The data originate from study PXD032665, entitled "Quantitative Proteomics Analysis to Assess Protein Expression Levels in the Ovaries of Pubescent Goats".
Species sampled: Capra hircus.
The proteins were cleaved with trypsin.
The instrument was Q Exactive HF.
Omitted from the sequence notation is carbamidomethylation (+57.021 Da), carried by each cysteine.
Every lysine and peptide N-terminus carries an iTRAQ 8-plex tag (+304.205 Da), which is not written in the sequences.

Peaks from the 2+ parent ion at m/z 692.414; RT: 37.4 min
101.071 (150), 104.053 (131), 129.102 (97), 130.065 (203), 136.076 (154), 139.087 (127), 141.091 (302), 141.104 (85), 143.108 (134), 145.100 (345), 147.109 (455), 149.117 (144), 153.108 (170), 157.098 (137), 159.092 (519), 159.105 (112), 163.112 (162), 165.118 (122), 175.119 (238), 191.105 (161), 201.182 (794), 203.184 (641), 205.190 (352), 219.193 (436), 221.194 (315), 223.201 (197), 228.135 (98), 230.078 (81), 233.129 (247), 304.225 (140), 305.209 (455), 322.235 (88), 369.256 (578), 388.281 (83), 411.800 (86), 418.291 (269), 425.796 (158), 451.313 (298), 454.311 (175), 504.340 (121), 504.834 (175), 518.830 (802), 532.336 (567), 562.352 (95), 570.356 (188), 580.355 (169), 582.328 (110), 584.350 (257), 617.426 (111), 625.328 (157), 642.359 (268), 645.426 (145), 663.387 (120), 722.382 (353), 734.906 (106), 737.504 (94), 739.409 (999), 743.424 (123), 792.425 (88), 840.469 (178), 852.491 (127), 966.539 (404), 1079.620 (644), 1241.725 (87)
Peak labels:
175.119: y1
418.291: b1
504.340: a2
532.336: b2
617.426: a3
625.328: y6-NH3
642.359: y6
645.426: b3
722.382: y7-NH3
739.409: y7
852.491: y8
966.539: y9
Call: INIPPPSVSR
Estimated probability: 99%
Modifications: only the fixed ones | Theoretical neutral mass: 1382.8189 Da | Intensity explained: 24% | Cleavages seen: 5 of 9 | Order not fixed by the main ion series: P5-S9